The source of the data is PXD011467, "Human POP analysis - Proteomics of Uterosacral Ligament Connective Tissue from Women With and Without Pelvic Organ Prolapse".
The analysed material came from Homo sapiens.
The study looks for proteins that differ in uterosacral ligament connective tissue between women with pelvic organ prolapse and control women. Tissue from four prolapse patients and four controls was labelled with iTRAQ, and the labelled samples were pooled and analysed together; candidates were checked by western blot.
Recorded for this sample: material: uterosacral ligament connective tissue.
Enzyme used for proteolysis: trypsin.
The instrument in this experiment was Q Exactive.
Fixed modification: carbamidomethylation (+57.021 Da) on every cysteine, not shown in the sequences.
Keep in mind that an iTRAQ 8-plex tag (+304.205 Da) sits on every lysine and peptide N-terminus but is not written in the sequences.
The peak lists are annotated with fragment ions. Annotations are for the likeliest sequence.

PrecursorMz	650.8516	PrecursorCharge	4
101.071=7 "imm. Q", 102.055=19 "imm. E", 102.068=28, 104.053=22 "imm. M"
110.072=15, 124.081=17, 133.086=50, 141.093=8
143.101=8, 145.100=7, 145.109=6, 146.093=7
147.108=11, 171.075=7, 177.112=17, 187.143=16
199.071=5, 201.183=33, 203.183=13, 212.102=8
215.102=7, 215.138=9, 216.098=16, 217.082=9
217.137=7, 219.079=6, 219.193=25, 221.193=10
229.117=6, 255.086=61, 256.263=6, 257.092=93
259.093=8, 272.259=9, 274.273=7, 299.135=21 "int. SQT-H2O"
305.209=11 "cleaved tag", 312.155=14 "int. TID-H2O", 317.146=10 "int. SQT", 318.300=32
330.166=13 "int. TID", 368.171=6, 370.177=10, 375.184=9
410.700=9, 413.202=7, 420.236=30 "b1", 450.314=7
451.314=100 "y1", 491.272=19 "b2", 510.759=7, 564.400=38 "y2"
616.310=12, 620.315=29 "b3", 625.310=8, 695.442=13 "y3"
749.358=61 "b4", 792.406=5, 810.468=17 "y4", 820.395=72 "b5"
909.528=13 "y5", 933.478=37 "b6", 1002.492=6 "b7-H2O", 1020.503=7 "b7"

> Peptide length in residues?
It has 18 residues.

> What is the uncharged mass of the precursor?
2599.377 Da [(m/z − 1.00728) × 4].

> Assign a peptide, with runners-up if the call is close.
#1 DAEEAISQTIDTIVDMIK (confidence 99%)